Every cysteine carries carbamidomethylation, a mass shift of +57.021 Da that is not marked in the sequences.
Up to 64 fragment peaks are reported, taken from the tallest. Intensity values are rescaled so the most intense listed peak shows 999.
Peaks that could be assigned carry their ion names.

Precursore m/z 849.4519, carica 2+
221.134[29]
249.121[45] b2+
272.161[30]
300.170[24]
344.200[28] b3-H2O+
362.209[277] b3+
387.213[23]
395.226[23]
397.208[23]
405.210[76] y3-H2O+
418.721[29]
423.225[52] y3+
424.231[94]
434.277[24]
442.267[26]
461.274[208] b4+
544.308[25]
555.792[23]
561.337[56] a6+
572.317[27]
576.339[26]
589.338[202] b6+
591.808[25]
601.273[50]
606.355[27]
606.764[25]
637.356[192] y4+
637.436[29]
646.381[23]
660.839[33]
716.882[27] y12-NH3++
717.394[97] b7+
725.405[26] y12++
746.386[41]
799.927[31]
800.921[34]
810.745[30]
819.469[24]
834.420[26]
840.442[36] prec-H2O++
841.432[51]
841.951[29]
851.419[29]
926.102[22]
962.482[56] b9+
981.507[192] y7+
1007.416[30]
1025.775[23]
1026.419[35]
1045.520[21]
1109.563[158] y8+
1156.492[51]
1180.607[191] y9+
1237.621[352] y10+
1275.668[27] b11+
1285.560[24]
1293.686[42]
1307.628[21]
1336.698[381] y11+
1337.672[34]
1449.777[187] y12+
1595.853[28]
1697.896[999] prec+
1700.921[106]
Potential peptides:
1. TFIVGAQMNVK[+86.0368]EFK (90%)
Formula: C78H124N18O22S | Calculated monoisotopic mass: 1696.8858 Da | Intensity explained: 74% | Protein's organism: Mus musculus | Neutral mass: 1696.889 Da | Order not shown by the fragments: T1-F2, M8-N9, E12-K14

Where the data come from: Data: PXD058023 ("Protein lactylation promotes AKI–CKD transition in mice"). Sampled organism(s): Mus musculus. Conditions of this sample: material: kidney. Protein digestion was performed with trypsin. Instrument for these spectra: timsTOF Pro. Charge deconvolution was applied to those fragments whose charge was readable.